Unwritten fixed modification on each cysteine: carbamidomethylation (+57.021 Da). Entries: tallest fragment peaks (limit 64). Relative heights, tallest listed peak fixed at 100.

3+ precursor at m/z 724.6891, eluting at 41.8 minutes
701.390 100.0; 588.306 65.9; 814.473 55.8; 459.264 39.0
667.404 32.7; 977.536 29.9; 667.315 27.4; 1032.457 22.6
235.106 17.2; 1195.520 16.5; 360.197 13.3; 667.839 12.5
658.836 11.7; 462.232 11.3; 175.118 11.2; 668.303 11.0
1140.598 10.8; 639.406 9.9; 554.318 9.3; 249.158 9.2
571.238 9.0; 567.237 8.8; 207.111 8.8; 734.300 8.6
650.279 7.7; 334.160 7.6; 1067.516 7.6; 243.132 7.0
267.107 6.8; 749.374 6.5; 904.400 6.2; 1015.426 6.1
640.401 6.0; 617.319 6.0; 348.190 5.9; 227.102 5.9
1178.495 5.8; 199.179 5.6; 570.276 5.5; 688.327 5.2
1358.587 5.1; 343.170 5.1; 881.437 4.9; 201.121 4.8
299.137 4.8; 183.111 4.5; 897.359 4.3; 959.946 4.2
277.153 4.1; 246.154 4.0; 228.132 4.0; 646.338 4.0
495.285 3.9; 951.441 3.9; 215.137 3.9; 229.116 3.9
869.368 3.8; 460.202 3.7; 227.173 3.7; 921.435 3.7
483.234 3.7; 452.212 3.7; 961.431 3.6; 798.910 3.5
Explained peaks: y6 at 701.39, y5 at 588.31, y7 at 814.47, y4 at 459.26, y8 at 977.54, b9 at 1032.46, b2 at 235.11, b10 at 1195.52, y3 at 360.20, b4 at 462.23, y1 at 175.12, y9 at 1140.60, int YI-CO at 249.16, a2 at 207.11, int PESEQY at 734.30, int IE at 243.13, b8 at 904.40, b9-NH3 at 1015.43, b3 at 348.19, int PE at 227.10, b10-NH3 at 1178.50, int II-CO at 199.18, b6 at 688.33, b11 at 1358.59, y3-NH3 at 343.17, int EV-CO at 201.12, int YI at 277.15, y2 at 246.15, int LN at 228.13, int IE-CO at 215.14, int EV at 229.12, int II at 227.17
Proposed sequence: YALNPESEQYYIIEVNAR
How sure: 99%
Matched intensity: 67%
Bonds covered: 14 of 17
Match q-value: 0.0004
Cleavage: one end was not made by the enzyme

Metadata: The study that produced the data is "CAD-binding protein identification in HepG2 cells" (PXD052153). Sample: Homo sapiens. The study asks how CAD (trifunctional carbamoyl-phosphate synthase, aspartate transcarbamoylase, dihydroorotase) promotes cancer cell proliferation. FLAG-tagged CAD was affinity-purified from stably expressing HepG2 cells, and co-purifying proteins were identified by tandem mass spectrometry. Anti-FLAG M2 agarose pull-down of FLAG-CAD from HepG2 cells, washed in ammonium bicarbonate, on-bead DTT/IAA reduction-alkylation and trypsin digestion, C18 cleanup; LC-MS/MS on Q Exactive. Sample conditions: strain: HepG2; material: cell lysate; genotype: stable expression of FLAG-tagged CAD; treatment: pull-down with bait FLAG-CAD; extract: anti-FLAG M2 affinity purification, on-bead tryptic digest. Peptides were generated by digestion with trypsin. The mass spectrometer used was Q Exactive, with HCD as the fragmentation method.